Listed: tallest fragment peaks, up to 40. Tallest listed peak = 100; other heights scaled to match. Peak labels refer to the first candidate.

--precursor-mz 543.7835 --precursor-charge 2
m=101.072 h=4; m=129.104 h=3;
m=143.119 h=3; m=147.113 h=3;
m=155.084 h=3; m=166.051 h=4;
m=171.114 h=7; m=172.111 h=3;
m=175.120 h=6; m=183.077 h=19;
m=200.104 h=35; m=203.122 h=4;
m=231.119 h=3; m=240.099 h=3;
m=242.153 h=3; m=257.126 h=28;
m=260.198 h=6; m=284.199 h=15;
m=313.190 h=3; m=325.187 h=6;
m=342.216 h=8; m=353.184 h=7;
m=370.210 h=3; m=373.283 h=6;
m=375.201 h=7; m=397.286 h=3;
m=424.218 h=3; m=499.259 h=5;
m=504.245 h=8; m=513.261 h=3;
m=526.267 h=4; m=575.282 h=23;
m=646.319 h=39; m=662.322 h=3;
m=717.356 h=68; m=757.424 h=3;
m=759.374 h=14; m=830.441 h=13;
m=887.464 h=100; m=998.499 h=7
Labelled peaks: y1 175.120, y3 375.201, y4 504.245, y5 575.282, y6 646.319, y7 717.356, y8 830.441, y9 887.464, b2 200.104, b3 257.126, b4 370.210, y10-NH3 998.499, y10-H2O 2+ 499.259, b2-NH3 183.077, b3-NH3 240.099, b4-NH3 353.184, b5-NH3 424.218, a2 172.111, a4 342.216, internal GL-CO 143.119, internal GL 171.114, internal GLA 242.153, internal GLAA 313.190, imm Q 101.072
Proposed sequence: AQGLAAAEAER - 0.99
Modified residues: none
Mass error: +5.4 ppm
Matched intensity: 83%
Bonds covered: 8 of 10
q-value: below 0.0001
Source protein: Flotillin, C-terminal domain protein (DEACI_0823, A0A8S0WWC2)
Taxon: Acididesulfobacillus acetoxydans
Observed mass: 1085.552 Da

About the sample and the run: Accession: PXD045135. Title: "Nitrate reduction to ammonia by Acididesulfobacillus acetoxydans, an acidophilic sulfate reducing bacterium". organism=Acididesulfobacillus acetoxydans. Peptides were generated by digestion with trypsin. Precursors were fragmented using HCD; instrument: Orbitrap Exploris 480.